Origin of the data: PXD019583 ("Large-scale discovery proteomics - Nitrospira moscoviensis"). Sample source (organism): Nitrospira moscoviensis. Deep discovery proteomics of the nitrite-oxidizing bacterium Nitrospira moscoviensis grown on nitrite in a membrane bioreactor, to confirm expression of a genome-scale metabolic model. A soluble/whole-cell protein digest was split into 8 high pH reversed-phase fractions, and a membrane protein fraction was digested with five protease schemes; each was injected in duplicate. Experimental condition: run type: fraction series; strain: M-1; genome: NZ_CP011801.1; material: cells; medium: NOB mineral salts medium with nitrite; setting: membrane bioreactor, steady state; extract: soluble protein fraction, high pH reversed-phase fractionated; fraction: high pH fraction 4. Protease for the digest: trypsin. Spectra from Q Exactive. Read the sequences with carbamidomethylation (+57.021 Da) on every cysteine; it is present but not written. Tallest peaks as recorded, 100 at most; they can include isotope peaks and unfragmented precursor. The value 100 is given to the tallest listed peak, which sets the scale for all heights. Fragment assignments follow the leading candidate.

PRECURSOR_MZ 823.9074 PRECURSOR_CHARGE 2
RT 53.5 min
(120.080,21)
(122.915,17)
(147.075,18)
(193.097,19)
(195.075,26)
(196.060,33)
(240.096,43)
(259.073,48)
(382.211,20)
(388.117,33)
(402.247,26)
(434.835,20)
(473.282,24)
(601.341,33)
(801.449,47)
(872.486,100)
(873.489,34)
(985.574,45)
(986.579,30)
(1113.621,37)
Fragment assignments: b2-H2O (259.073), b3-H2O (388.117), y3 (402.247), y4 (473.282), y5 (601.341), y7 (801.449), y8 (872.486), y8 M+1 (873.489), y9 (985.574), y9 M+1 (986.579), y10 (1113.621)
Leading candidate: EM[+15.9949]EQQIASLQALNR 99%
Formula: C67H115N21O25S
Backbone bonds with an ion: 7 of 13
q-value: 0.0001
Protein: Uncharacterized protein (NITMOv2_2039, A0A0K2GBX7)
Protein positions: 47-60
Observed mass: 1645.800 Da
Order not shown by the fragments: E1-Q4, S8-L9, L12-R14